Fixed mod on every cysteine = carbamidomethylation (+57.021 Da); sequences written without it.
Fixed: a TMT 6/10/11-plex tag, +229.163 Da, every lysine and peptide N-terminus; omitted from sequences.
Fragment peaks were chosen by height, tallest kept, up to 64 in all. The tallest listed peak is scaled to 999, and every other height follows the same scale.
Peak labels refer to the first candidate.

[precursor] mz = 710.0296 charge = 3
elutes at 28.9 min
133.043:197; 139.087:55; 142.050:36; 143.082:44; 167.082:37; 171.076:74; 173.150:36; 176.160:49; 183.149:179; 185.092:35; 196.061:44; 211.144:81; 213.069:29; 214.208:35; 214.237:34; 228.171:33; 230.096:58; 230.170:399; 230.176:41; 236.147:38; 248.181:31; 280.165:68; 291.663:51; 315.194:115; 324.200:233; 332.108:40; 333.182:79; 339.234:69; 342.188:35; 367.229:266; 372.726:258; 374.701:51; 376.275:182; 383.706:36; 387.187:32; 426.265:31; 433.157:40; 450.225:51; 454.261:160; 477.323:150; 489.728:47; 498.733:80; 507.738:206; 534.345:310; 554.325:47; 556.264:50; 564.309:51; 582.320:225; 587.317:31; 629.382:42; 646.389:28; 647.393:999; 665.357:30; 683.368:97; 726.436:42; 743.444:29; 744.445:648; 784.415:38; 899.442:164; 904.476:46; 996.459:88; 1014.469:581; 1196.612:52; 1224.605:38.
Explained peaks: 376.28 -> y1 +K | 477.32 -> y2 +T | 534.35 -> y3 +G | 647.39 -> y4 +P[Oxidation] | 324.20 -> y4^2 | 744.45 -> y5 +P | 372.73 -> y5^2 | 904.48 -> y6 +C | 367.23 -> b1 +H | 454.26 -> b2 +S | 582.32 -> b3 +Q | 291.66 -> b3^2 | 683.37 -> b4 +T | 342.19 -> b4^2 | 784.42 -> b5 +T | 899.44 -> b6 +D | 450.23 -> b6^2 | 1014.47 -> b7 +D | 507.74 -> b7^2 | 556.26 -> b8^2 +P | 1224.61 -> b9 +L | 629.38 -> y4-H2O | 315.19 -> y4-H2O^2 | 726.44 -> y5-H2O | 564.31 -> b3-H2O | 665.36 -> b4-H2O | 333.18 -> b4-H2O^2 | 383.71 -> b5-H2O^2 | 996.46 -> b7-H2O | 498.73 -> b7-H2O^2 | 339.23 -> a1 | 426.27 -> a2 | 554.33 -> a3 | 1196.61 -> a9 | 143.08 -> P[Oxidation]G-CO internal | 171.08 -> P[Oxidation]G internal | 183.15 -> PL-CO internal | 211.14 -> PL internal | 332.11 -> TDD internal | 433.16 -> TTDD internal | 133.04 -> imm C(cam) | 230.17 -> cleaved tag
Rank 1: HSQTTDDPLCPP[Oxidation]GTK (confidence 90%)
Modifications: oxidation on P12
Calculated mass: 2127.0672 Da
Backbone bonds with an ion: 14 of 14
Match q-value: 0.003
Protein match: Collagen alpha-1(IV) chain (Col4a1, P02463)
Protein's organism: Mus musculus
Observed mass: 2127.067 Da

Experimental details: The sample was obtained from Mus musculus. The sample: run type: fraction series; material: hippocampus; time: 12 months of age; extract: RIPA-insoluble fraction (8 M urea, 2% SDS); tmt mix: wild type and N40K transgenic; fraction: 30. Enzyme used for proteolysis: trypsin. Fragmentation was carried out by HCD, with Q Exactive HF as the instrument.